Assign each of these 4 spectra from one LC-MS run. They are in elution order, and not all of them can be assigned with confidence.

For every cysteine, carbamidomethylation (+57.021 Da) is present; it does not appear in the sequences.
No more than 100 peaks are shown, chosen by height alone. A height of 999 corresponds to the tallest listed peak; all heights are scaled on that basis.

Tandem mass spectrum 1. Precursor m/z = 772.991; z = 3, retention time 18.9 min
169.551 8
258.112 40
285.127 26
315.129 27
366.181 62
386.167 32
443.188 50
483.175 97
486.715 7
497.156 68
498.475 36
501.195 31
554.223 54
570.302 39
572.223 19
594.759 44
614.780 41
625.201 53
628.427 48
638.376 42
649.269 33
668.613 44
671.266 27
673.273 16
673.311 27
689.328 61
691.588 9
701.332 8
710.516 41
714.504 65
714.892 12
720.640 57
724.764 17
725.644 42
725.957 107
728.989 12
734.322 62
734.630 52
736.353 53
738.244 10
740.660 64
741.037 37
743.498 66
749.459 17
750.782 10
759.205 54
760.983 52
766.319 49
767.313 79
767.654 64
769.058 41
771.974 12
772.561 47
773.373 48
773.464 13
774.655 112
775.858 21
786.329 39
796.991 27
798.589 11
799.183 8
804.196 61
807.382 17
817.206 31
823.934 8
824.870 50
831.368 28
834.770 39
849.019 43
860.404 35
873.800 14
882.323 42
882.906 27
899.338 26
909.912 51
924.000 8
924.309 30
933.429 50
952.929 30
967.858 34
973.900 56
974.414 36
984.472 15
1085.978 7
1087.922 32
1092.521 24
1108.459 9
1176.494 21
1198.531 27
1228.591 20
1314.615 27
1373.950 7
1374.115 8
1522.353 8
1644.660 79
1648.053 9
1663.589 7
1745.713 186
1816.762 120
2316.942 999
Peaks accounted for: y6+ 736.353 | y13+ 1644.660 | y14+ 1745.713 | y15+ 1816.762 | y19++ 1087.922 | b4+ 315.129 | b6+ 501.195 | b7+ 572.223 | b8+ 673.273 | y17-H3PO4++ 952.929 | b6-H2O+ 483.175 | b7-H2O+ 554.223 | b19-H3PO4++ 974.414 | precursor-NH3+++ 767.313 | precursor+ 2316.942 | precursor-NH3+++ iso1 767.654
Suggested sequence: AAGDGEATTPEERES[Phospho]PTVS[Phospho]PR [very low]; alternatively AAGDGEATT[Phospho]PEERESPTVS[Phospho]PR [very low]; alternatively AAGDGEATT[Phospho]PEERES[Phospho]PTVSPR [very low]; alternatively AAGDGEATTPEERES[Phospho]PT[Phospho]VSPR [very low]

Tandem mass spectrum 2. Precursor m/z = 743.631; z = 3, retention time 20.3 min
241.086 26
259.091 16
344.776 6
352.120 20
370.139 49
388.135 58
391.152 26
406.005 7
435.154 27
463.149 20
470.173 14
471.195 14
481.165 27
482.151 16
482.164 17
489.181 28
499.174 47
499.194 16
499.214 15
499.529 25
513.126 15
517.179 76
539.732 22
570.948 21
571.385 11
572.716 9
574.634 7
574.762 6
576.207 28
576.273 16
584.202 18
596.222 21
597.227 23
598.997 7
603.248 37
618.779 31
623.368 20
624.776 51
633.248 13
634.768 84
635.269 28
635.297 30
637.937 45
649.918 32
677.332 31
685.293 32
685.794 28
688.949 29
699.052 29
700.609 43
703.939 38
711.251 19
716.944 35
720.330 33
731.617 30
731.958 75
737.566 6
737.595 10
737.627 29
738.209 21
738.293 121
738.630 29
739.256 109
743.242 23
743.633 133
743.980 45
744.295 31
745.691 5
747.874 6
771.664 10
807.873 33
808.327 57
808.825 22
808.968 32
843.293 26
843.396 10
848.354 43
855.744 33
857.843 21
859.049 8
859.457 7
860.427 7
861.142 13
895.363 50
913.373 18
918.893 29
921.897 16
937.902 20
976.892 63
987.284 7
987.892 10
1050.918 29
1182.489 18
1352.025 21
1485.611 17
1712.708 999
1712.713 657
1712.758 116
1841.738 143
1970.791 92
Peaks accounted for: y4+ 576.273 | y5+ 677.332 | y10++ 634.768 | y11++ 685.293 | y13++ 808.327 | y14+ 1712.708 | y15+ 1841.738 | y16+ 1970.791 | y17+++ 700.609 | b2+ 259.091 | b3+ 388.135 | b4+ 517.179 | y14-H3PO4++ 807.873 | y16-H2O++ 976.892 | b2-H2O+ 241.086 | b4-H2O+ 499.174 | b5-H2O+ 596.222 | a4+ 489.181 | precursor-H2O+++ 737.627 | precursor+++ 743.633 | internal-MDTS 435.154 | y10++ iso1 635.269 | y11++ iso1 685.794 | y13++ iso1 808.825
Suggested sequence: EEEEPMDTSS[Phospho]VTHTEHYK [very low]; alternatively EEEEPMDTS[Phospho]SVTHTEHYK [very low]; alternatively EEEEPMDTSSVT[Phospho]HTEHYK [very low]; alternatively EEEEPMDTSSVTHTEHY[Phospho]K [very low]

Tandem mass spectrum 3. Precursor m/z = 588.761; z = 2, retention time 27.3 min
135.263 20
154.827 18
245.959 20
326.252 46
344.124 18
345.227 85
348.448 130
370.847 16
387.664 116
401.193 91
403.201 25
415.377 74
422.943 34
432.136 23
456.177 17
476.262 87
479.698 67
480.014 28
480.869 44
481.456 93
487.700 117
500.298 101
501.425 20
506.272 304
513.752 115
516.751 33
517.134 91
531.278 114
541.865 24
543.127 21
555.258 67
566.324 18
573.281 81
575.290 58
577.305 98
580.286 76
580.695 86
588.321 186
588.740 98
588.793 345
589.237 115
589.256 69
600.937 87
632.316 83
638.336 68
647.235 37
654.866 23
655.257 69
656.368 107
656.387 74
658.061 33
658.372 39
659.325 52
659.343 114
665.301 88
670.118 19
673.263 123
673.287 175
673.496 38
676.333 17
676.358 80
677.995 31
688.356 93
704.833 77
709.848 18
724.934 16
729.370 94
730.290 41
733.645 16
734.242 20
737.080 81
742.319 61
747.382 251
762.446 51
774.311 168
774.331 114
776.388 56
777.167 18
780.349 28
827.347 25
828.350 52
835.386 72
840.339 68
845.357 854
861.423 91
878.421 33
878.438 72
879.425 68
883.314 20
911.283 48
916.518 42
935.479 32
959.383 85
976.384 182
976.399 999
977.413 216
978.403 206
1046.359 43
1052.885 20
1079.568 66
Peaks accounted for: y4+ 506.272 | y5+ 673.263 | y6+ 774.311 | y6++ 387.664 | y7+ 845.357 | y8+ 976.399 | b4+ 403.201 | y5-H3PO4+ 575.290 | y5-H2O+ 655.257 | y6-H3PO4+ 676.333 | y7-H3PO4+ 747.382 | y7-H2O+ 827.347 | y8-H3PO4+ 878.421 | y8-NH3+ 959.383 | y8-H2O++ 479.698 | b6-H3PO4+ 573.281
Suggested sequence: SLMATS[Phospho]PAYR [high]
Bonds covered: 5 of 9

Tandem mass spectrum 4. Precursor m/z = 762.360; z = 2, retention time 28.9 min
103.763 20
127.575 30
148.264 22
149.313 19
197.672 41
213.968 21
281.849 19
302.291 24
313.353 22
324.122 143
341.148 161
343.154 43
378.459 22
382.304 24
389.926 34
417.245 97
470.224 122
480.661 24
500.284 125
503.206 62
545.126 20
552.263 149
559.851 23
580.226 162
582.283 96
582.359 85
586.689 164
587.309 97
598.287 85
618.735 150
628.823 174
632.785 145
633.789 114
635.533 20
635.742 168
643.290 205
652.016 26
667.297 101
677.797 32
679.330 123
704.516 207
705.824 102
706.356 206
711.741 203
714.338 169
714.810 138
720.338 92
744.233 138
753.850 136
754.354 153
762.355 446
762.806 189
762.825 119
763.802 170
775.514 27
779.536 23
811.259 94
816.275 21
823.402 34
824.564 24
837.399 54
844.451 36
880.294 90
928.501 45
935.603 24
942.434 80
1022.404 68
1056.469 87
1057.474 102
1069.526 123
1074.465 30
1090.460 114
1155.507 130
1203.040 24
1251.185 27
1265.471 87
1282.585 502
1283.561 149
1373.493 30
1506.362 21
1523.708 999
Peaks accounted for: y3+ 417.245 | y8+ 942.434 | y9+ 1056.469 | y11+ 1282.585 | y13++ 705.824 | b6+ 582.283 | y4-H3PO4+ 500.284 | y5-H3PO4+ 587.309 | y7-H2O+ 837.399 | y8-H3PO4+ 844.451 | y11-H2O++ 632.785 | b11-NH3+ 1090.460 | precursor-NH3++ 753.850 | precursor++ 762.355 | precursor+ 1523.708 | internal-PEN 341.148 | internal-PENSGI 598.287 | precursor-NH3++ iso1 754.354 | y9+ iso1 1057.474
Suggested sequence: LGAPENSGIST[Phospho]LER [fairly high]; alternatively LGAPENSGIS[Phospho]TLER [very low]
Bonds covered: 5 of 13

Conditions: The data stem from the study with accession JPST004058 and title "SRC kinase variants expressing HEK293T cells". Sample species: Homo sapiens. Sample details: strain: HEK293T; material: cell lysate; extract: TiO2 phosphopeptide enrichment. Peptides were generated by digestion with trypsin.